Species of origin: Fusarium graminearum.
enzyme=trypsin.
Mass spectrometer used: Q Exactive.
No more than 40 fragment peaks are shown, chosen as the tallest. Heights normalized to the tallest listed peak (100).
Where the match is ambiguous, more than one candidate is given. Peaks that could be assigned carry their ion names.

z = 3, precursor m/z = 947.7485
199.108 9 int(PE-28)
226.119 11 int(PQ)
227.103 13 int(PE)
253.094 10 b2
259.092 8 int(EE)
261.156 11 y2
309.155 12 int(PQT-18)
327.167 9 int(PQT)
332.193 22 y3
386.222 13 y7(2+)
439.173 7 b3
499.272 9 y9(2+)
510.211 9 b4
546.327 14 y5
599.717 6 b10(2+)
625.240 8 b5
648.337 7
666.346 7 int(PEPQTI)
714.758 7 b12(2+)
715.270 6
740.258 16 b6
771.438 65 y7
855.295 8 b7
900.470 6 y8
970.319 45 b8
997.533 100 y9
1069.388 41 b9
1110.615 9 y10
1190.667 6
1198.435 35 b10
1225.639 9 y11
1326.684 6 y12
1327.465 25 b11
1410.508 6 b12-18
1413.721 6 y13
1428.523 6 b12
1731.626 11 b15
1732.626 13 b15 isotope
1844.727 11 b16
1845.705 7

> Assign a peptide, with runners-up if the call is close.
HDWADDDDVEETSTDLPEPQTIANK (0.99)